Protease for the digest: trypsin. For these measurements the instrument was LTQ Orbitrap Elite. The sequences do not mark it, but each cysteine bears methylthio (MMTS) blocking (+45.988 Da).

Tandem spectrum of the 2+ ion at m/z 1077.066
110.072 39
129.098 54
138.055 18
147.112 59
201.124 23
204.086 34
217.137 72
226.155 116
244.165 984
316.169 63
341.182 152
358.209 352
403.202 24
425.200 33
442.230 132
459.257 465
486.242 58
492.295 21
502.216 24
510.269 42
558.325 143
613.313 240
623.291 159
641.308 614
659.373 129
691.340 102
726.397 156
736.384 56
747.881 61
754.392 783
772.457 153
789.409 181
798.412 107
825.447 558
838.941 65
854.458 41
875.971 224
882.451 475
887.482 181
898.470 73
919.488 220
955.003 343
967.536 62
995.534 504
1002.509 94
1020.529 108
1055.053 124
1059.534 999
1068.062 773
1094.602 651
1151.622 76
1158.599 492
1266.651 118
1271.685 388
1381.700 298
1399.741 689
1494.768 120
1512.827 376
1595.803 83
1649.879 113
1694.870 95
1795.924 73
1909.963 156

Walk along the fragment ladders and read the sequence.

The precursor ion (m/z 1077.066, charge 2+) has a neutral mass of 2152.117 Da.

y-ion ladder, read starting at the C-terminus, from H2O plus a proton (19.018):
y1 147.112: +128.094 = K
y2 244.165: +97.053 = P
y3 358.209: +114.044 = N
y4 459.257: +101.048 = T
y5 558.325: +99.068 = V
y6 659.373: +101.048 = T
y7 772.457: +113.084 = L/I
y8 887.482: +115.025 = D
y9 1002.509: +115.027 = D
y10 1059.534: +57.025 = G
y11 1158.599: +99.065 = V
y12 1271.685: +113.086 = L/I
y13 1399.741: +128.056 = Q
y14 1512.827: +113.086 = L/I
y15 1649.879: +137.052 = H
Remainder from the last y ion to MH+: 503.25 = an open gap

b fragments, read from the N-terminus, starting with one proton (1.007):
b? 316.169: +315.162 = an open gap
b? 403.202: +87.033 = S
b? 641.308: +238.106 = a gap that fits H + T (order open)
b? 754.392: +113.084 = L/I
b? 882.451: +128.059 = Q
b? 995.534: +113.083 = L/I
b? 1094.602: +99.068 = V
b? 1151.622: +57.020 = G
b? 1266.651: +115.029 = D
b? 1494.768: +228.117 = a gap that fits D + L/I, or E + V (order open)
b? 1595.803: +101.035 = T
b? 1694.870: +99.067 = V
b? 1795.924: +101.054 = T
b? 1909.963: +114.039 = N
Interval from the last b ion to the full peptide (MH+ less H2O): 225.15 = a gap that fits K + P (order open)

From b 403.202, y 1649.879 and the neutral mass: 101.05 = T

From these steps alone: [315.162 Da]STHLQLVGDDLTVTNPK. Leu and Ile weigh the same, so both are written L.

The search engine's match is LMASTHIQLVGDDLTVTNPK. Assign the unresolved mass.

- LMA: calculated 315.162, observed 315.162
Whole peptide: calculated 2152.120 Da, measured 2152.117.

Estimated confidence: 99%
Ion assignments: 110.072 imm(H) | 147.112 y1 | 201.124 TV internal | 217.137 a2 | 226.155 y2-H2O | 244.165 y2 | 316.169 b3 | 341.182 y3-NH3 | 358.209 y3 | 403.202 b4 | 442.230 y4-NH3 | 459.257 y4 | 486.242 b5-H2O | 492.295 HIQL internal | 558.325 y5 | 613.313 a6 | 623.291 b6-H2O | 641.308 b6 | 659.373 y6 | 691.340 b13²⁺ | 726.397 a7 | 736.384 b7-H2O | 747.881 b14²⁺ | 754.392 b7 | 772.457 y7 | 789.409 b15-H2O²⁺ | 798.412 b15²⁺ | 825.447 y15²⁺ | 838.941 b16-H2O²⁺ | 854.458 a8 | 875.971 y16²⁺ | 882.451 b8 | 887.482 y8 | 898.470 b17²⁺ | 919.488 y17²⁺ | 955.003 y18²⁺ | 967.536 a9 | 995.534 b9 | 1002.509 y9 | 1020.529 y19²⁺ | 1059.534 y10 | 1068.062 prec-H2O²⁺ | 1094.602 b10 | 1151.622 b11 | 1158.599 y11 | 1266.651 b12 | 1271.685 y12 | 1399.741 y13 | 1494.768 b14 | 1512.827 y14 | 1595.803 b15 | 1649.879 y15 | 1694.870 b16 | 1795.924 b17 | 1909.963 b18